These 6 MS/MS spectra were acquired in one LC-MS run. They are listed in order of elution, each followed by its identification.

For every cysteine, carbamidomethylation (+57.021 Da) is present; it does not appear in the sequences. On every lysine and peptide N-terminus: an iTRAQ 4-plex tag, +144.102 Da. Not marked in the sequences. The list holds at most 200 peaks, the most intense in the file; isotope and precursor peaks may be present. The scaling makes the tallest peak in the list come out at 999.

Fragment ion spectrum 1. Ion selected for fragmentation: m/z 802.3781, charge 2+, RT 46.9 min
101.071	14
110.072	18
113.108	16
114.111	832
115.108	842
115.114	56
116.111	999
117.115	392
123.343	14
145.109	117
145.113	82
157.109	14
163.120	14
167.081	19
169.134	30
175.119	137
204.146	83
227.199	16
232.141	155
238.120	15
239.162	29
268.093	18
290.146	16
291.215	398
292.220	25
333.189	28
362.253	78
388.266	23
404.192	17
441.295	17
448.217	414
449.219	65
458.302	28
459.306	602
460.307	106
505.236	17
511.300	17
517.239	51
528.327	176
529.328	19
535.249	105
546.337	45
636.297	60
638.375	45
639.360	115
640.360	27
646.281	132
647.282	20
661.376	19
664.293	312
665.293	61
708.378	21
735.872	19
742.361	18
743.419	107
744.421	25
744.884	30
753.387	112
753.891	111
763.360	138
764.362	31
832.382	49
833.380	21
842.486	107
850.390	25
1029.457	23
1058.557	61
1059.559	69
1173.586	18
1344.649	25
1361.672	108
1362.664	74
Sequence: STDSEVSQS(+79.97)PAK
Probability: 0.95
Runners-up: STDSEVS(+79.97)QSPAK (0.05)
These differ only in where the modification sits.
Mods: phosphorylation on S9
Monoisotopic mass: 1602.7382 Da
Error: +2.2 ppm
Intensity explained: 86%
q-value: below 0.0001
Precursor neutral mass: 1602.742 Da
Peak annotations, taking the likeliest candidate: 101.071: immonium Q, 114.111: reporter ion, 115.108: reporter ion, 115.114: reporter ion, 116.111: reporter ion, 117.115: reporter ion, 145.109: tag ion, 204.146: a1, 232.141: b1, 291.215: y1, 292.220: y1 M+1, 333.189: b2, 362.253: y2, 441.295: y3-H2O, 448.217: b3, 449.219: b3 M+1, 459.306: y3, 460.307: y3 M+1, 517.239: b4-H2O, 528.327: y4-H3PO4, 529.328: y4-H3PO4 M+1, 535.249: b4, 636.297: a5, 646.281: b5-H2O, 647.282: b5-H2O M+1, 664.293: b5, 665.293: b5 M+1, 743.419: y6-H3PO4, 744.421: y6-H3PO4 M+1, 753.387: precursor-H3PO4++, 753.891: precursor-H3PO4++ M+1, 763.360: b6, 764.362: b6 M+1, 832.382: b7-H2O, 833.380: b7-H2O M+1, 842.486: y7-H3PO4, 850.390: b7, 1058.557: y9-H3PO4, 1059.559: y9-H3PO4 M+1, 1173.586: y10-H3PO4

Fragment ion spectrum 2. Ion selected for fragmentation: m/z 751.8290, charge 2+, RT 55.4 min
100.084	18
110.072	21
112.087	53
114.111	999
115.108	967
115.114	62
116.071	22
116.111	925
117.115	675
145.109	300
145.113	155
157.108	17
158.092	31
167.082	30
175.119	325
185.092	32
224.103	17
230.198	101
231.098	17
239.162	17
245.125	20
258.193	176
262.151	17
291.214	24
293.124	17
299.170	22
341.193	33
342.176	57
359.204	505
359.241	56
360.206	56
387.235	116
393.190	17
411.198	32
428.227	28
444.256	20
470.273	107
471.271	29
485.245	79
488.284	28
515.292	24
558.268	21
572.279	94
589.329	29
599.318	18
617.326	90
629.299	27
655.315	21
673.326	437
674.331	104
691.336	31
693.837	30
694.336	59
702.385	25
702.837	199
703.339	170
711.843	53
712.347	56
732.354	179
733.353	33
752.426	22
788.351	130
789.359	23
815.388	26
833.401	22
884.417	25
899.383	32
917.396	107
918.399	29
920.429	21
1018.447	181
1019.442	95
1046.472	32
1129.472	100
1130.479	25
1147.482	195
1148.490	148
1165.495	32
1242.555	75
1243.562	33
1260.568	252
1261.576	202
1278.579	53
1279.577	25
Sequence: LETEDTSGS(+79.97)PSR
Probability: 0.99
Mods: phosphorylation on S9
Monoisotopic mass: 1501.6419 Da
Error: +1.0 ppm
Intensity explained: 83%
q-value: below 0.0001
Precursor neutral mass: 1501.643 Da
Peak annotations: 112.087: immonium R-NH3, 114.111: reporter ion, 115.108: reporter ion, 115.114: reporter ion, 116.111: reporter ion, 117.115: reporter ion, 145.109: tag ion, 157.108: y1-H2O, 158.092: y1-NH3, 167.082: int(PS-H2O), 175.119: y1, 185.092: int(PS), 230.198: a1, 231.098: int(ET), 245.125: y2-NH3, 258.193: b1, 262.151: y2, 341.193: y3-H2O, 342.176: y3-NH3, 359.204: y3, 359.241: a2, 360.206: y3 M+1, 387.235: b2, 428.227: y4-H3PO4, 470.273: b3-H2O, 485.245: y5-H3PO4, 488.284: b3, 572.279: y6-H3PO4, 589.329: a4, 599.318: b4-H2O, 617.326: b4, 673.326: y7-H3PO4, 674.331: y7-H3PO4 M+1, 702.837: precursor-H3PO4++, 703.339: precursor-H3PO4++ M+1, 732.354: b5, 733.353: b5 M+1, 788.351: y8-H3PO4, 789.359: y8-H3PO4 M+1, 815.388: b6-H2O, 833.401: b6, 917.396: y9-H3PO4, 918.399: y9-H3PO4 M+1, 920.429: b7, 1018.447: y10-H3PO4, 1019.442: y10-H3PO4 M+1, 1046.472: b9-H3PO4, 1147.482: y11-H3PO4, 1148.490: y11-H3PO4 M+1

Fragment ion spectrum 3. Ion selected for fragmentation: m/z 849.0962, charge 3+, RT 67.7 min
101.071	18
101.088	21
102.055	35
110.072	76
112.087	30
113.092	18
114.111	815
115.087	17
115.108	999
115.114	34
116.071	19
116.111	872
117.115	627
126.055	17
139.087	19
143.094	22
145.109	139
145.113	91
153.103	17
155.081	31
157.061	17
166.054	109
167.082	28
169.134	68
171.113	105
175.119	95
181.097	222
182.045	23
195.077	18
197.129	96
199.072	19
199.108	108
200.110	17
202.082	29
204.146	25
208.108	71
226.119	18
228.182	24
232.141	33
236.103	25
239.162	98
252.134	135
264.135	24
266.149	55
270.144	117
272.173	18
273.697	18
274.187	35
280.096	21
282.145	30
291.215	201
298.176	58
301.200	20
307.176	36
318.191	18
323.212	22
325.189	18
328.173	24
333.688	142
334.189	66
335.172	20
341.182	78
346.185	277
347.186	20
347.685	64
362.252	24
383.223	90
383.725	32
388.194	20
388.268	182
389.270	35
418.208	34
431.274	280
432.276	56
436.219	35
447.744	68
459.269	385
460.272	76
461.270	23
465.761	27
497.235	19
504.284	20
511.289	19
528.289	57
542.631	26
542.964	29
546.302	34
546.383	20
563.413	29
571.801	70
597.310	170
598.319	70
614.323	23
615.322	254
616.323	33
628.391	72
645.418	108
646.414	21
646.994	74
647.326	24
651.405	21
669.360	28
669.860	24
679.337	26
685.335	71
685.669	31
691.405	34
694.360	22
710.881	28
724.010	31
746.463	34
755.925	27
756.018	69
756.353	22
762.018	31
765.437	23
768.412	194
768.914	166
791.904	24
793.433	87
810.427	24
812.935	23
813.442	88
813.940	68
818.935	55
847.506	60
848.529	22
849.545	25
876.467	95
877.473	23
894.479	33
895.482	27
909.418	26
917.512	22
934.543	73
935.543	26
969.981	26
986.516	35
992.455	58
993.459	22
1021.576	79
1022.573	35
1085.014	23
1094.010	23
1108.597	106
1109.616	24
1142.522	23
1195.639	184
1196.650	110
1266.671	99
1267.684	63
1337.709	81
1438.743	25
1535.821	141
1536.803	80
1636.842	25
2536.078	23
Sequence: SNISS(+79.97)PVTPTAASSSSTTPTRK
Probability: 0.98
Mods: phosphorylation on S5
Monoisotopic mass: 2544.2676 Da
Error: -0.3 ppm
Intensity explained: 67%
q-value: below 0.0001
Precursor neutral mass: 2544.267 Da
Peak annotations: 112.087: immonium R-NH3, 114.111: reporter ion, 115.108: reporter ion, 115.114: reporter ion, 116.111: reporter ion, 117.115: reporter ion, 145.109: tag ion, 169.134: int(PV-CO), 171.113: int(TP-CO), 181.097: int(TP-H2O), 197.129: int(PV), 199.108: int(TP), 200.110: int(TP) M+1, 204.146: a1, 232.141: b1, 252.134: int(PTA-H2O), 270.144: int(PTA), 274.187: y1-NH3, 291.215: y1, 298.176: int(PVT), 318.191: a2, 323.212: y4++, 328.173: b2-H2O, 341.182: int(PTAA), 346.185: b2, 347.186: b2 M+1, 431.274: a3, 432.276: a3 M+1, 459.269: b3, 460.272: b3 M+1, 511.289: y8++, 528.289: b4-H2O, 546.302: b4, 615.322: b5-H3PO4, 616.323: b5-H3PO4 M+1, 628.391: y4-NH3, 645.418: y4, 669.360: y12++, 669.860: y12++ M+1, 710.881: y13-H2O++, 746.463: y5, 768.412: y14++, 768.914: y14++ M+1, 810.427: y15-NH3++, 818.935: y15++, 909.418: b7, 917.512: y7-NH3, 934.543: y7, 935.543: y7 M+1, 992.455: b8-H2O, 993.459: b8-H2O M+1, 1021.576: y8, 1022.573: y8 M+1, 1108.597: y9, 1195.639: y10, 1196.650: y10 M+1, 1266.671: y11, 1267.684: y11 M+1, 1337.709: y12, 1535.821: y14

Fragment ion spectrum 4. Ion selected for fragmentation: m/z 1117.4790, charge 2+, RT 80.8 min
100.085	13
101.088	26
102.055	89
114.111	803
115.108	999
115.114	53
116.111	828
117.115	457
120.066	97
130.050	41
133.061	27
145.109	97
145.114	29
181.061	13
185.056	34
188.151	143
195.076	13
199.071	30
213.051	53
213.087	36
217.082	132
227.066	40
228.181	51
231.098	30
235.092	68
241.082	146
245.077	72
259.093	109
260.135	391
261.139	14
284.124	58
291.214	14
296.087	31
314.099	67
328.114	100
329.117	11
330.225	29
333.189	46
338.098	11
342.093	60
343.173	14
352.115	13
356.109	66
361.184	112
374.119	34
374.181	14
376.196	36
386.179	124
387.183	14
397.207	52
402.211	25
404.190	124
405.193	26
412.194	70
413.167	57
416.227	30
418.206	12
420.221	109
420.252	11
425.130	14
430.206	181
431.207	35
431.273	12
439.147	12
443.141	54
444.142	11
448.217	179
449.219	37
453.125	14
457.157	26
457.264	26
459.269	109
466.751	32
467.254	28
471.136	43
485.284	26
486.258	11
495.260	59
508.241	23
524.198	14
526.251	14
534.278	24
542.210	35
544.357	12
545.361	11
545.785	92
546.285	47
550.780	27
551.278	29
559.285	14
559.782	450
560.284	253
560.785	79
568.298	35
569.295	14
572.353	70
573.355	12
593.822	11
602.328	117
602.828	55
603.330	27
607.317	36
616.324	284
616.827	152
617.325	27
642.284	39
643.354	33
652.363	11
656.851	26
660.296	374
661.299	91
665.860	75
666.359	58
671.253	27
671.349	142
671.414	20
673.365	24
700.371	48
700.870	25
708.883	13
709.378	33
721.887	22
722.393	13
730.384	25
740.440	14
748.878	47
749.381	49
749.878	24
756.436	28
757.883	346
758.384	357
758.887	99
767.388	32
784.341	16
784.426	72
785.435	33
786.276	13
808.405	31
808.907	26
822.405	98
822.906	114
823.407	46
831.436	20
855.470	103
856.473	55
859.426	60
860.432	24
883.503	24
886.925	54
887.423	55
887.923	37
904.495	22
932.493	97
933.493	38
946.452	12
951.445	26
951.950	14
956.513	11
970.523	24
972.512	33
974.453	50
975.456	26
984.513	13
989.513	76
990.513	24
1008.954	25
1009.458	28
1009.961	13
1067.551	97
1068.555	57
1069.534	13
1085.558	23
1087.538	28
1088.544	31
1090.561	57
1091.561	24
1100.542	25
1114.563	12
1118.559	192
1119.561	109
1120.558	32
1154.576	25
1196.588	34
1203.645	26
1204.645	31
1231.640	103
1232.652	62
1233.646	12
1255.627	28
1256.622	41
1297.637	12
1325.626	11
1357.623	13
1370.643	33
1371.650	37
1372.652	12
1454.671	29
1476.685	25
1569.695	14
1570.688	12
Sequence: DTSPDKGELVS(+79.97)DEEEDT
Probability: 0.99
Mods: phosphorylation on S11
Monoisotopic mass: 2232.9402 Da
Error: +1.4 ppm
Intensity explained: 69%
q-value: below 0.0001
Precursor neutral mass: 2232.943 Da
Peak annotations: 102.055: y1-H2O, 114.111: reporter ion, 115.108: reporter ion, 115.114: reporter ion, 116.111: reporter ion, 117.115: reporter ion, 120.066: y1, 145.109: tag ion, 213.087: int(PD), 217.082: y2-H2O, 227.066: int(DE-H2O), 231.098: int(EE-CO), 235.092: y2, 241.082: int(EE-H2O), 245.077: int(DE), 259.093: int(EE), 260.135: b1, 261.139: b1 M+1, 330.225: int(KG), 333.189: a2, 343.173: b2-H2O, 356.109: int(DEE-H2O), 361.184: b2, 374.119: int(DEE), 420.221: a3, 430.206: b3-H2O, 431.207: b3-H2O M+1, 448.217: b3, 449.219: b3 M+1, 459.269: int(KGE), 485.284: int(PDK), 550.780: b8-H2O++, 551.278: b8-H2O++ M+1, 559.782: b8++, 560.284: b8++ M+1, 560.785: b8++ M+2, 572.353: int(KGEL), 573.355: int(KGEL) M+1, 607.317: b9-H2O++, 616.324: b9++, 616.827: b9++ M+1, 617.325: b9++ M+2, 642.284: b5-H2O, 656.851: b10-H2O++, 660.296: b5, 661.299: b5 M+1, 665.860: b10++, 666.359: b10++ M+1, 671.349: int(PDKGE), 700.371: b11-H3PO4++, 700.870: b11-H3PO4++ M+1, 757.883: b12-H3PO4++, 758.384: b12-H3PO4++ M+1, 758.887: b12-H3PO4++ M+2, 822.405: b13-H3PO4++, 822.906: b13-H3PO4++ M+1, 823.407: b13-H3PO4++ M+2, 886.925: b14-H3PO4++, 887.423: b14-H3PO4++ M+1, 887.923: b14-H3PO4++ M+2, 904.495: a6, 932.493: b6, 933.493: b6 M+1, 951.445: b15-H3PO4++, 951.950: b15-H3PO4++ M+1, 989.513: b7, 990.513: b7 M+1, 1008.954: b16-H3PO4++, 1009.458: b16-H3PO4++ M+1, 1009.961: b16-H3PO4++ M+2, 1100.542: b8-H2O, 1203.645: a9, 1204.645: a9 M+1, 1231.640: b9, 1232.652: b9 M+1, 1233.646: b9 M+2, 1476.685: y12-H3PO4

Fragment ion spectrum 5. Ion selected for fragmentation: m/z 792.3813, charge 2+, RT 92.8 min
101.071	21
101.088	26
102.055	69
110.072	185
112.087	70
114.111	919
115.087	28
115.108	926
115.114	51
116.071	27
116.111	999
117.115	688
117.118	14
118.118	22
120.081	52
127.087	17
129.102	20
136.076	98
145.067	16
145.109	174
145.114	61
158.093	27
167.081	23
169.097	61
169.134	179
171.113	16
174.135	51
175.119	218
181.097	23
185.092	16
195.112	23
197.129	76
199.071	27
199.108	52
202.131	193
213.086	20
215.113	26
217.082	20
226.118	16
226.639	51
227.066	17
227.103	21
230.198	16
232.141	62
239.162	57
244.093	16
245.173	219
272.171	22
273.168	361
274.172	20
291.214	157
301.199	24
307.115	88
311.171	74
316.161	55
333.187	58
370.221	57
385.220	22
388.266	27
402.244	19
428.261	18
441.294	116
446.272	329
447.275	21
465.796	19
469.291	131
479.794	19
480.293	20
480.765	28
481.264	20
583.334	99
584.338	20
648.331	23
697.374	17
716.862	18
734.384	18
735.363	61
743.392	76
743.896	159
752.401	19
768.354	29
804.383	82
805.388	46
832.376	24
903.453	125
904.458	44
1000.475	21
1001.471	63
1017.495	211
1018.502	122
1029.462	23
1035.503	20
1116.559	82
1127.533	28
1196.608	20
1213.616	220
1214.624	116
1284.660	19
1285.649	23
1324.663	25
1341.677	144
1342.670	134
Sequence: GAPVNVS(+79.97)SSDLTGR
Probability: 0.90
Runners-up: GAPVNVSS(+79.97)SDLTGR (0.05)
These differ only in where the modification sits.
Mods: phosphorylation on S7
Monoisotopic mass: 1582.7474 Da
Error: +0.4 ppm
Intensity explained: 77%
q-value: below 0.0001
Precursor neutral mass: 1582.748 Da
Peak annotations, taking the likeliest candidate: 112.087: immonium R-NH3, 114.111: reporter ion, 115.108: reporter ion, 115.114: reporter ion, 116.111: reporter ion, 117.115: reporter ion, 117.118: reporter ion, 118.118: reporter ion M+1, 145.109: tag ion, 158.093: y1-NH3, 169.097: int(AP), 169.134: int(PV-CO), 174.135: a1, 175.119: y1, 197.129: int(PV), 202.131: b1, 215.113: y2-NH3, 232.141: y2, 245.173: a2, 273.168: b2, 274.172: b2 M+1, 311.171: int(PVN), 316.161: y3-NH3, 333.187: y3, 370.221: b3, 428.261: y4-H2O, 441.294: a4, 446.272: y4, 447.275: y4 M+1, 469.291: b4, 583.334: b5, 584.338: b5 M+1, 648.331: y6, 735.363: y7, 743.392: precursor-H3PO4++, 804.383: y8-H3PO4, 805.388: y8-H3PO4 M+1, 832.376: b7-NH3, 903.453: y9-H3PO4, 904.458: y9-H3PO4 M+1, 1017.495: y10-H3PO4, 1018.502: y10-H3PO4 M+1, 1116.559: y11-H3PO4, 1213.616: y12-H3PO4, 1214.624: y12-H3PO4 M+1, 1284.660: y13-H3PO4

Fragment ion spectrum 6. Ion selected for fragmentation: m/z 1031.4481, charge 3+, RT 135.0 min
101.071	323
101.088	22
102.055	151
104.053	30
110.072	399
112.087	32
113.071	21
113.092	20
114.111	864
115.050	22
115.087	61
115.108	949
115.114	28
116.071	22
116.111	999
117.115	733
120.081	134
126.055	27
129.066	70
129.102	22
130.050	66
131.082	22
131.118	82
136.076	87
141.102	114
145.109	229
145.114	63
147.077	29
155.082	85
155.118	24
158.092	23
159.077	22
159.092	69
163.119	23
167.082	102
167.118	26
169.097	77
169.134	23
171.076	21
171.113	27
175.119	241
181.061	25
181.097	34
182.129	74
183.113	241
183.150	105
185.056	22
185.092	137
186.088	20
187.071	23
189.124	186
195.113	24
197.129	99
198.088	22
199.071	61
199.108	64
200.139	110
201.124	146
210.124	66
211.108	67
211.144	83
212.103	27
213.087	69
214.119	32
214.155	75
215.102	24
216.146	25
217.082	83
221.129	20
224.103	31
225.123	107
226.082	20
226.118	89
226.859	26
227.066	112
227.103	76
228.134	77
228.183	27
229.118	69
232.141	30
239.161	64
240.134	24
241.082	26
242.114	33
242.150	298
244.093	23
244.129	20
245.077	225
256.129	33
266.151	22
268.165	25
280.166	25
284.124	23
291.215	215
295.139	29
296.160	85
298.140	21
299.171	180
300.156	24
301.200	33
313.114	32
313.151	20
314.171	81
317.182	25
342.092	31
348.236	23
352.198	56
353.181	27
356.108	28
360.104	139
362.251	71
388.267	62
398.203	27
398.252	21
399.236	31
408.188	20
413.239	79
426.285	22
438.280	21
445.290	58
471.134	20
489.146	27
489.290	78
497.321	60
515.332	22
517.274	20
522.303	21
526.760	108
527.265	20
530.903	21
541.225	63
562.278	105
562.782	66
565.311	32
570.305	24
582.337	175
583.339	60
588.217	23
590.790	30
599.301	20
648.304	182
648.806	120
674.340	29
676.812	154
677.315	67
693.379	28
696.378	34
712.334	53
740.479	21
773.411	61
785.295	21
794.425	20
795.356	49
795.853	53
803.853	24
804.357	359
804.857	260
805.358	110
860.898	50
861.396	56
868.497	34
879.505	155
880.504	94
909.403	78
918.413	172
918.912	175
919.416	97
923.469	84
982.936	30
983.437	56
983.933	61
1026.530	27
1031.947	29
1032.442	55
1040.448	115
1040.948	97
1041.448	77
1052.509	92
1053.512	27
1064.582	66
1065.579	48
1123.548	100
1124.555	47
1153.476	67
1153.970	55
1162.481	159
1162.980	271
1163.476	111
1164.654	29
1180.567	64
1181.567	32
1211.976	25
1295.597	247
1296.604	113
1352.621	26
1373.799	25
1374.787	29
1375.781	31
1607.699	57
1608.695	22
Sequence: STRFGTEEAGDGAS(+79.97)DLDEDEDLQIQVA
Probability: 0.99
Mods: phosphorylation on S14
Monoisotopic mass: 3091.3265 Da
Error: -1.3 ppm
Intensity explained: 55%
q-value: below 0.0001
Precursor neutral mass: 3091.322 Da
Peak annotations: 101.071: immonium Q, 102.055: immonium E, 112.087: immonium R-NH3, 114.111: reporter ion, 115.108: reporter ion, 115.114: reporter ion, 116.111: reporter ion, 117.115: reporter ion, 120.081: immonium F, 145.109: tag ion, 171.113: y2-H2O, 189.124: y2, 232.141: b1, 244.093: int(AGD), 299.171: y3-H2O, 300.156: y3-NH3, 317.182: y3, 342.092: int(DED-H2O), 360.104: int(DED), 413.239: y4-NH3, 489.146: int(DEDE), 489.290: b3, 526.760: b8++, 527.265: b8++ M+1, 562.278: b9++, 562.782: b9++ M+1, 590.790: b10++, 648.304: b11++, 648.806: b11++ M+1, 676.812: b12++, 677.315: b12++ M+1, 693.379: b5, 712.334: b13++, 794.425: b6, 804.357: b15-H3PO4++, 804.857: b15-H3PO4++ M+1, 805.358: b15-H3PO4++ M+2, 860.898: b16-H3PO4++, 861.396: b16-H3PO4++ M+1, 918.413: b17-H3PO4++, 918.912: b17-H3PO4++ M+1, 919.416: b17-H3PO4++ M+2, 923.469: b7, 982.936: b18-H3PO4++, 983.437: b18-H3PO4++ M+1, 983.933: b18-H3PO4++ M+2, 1040.448: b19-H3PO4++, 1040.948: b19-H3PO4++ M+1, 1041.448: b19-H3PO4++ M+2, 1052.509: b8, 1053.512: b8 M+1, 1123.548: b9, 1124.555: b9 M+1, 1162.481: b21-H3PO4++, 1162.980: b21-H3PO4++ M+1, 1163.476: b21-H3PO4++ M+2, 1180.567: b10, 1181.567: b10 M+1, 1295.597: b11, 1296.604: b11 M+1, 1352.621: b12, 1607.699: b15-H3PO4, 1608.695: b15-H3PO4 M+1

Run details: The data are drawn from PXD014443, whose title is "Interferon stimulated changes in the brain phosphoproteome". The sample comes from Mus musculus. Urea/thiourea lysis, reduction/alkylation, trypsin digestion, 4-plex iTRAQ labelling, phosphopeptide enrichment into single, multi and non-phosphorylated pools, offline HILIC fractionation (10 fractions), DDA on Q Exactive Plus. Conditions of this sample: material: primary astrocytes; extract: singly phosphorylated peptides; fraction: 2. Protein digestion was performed with trypsin.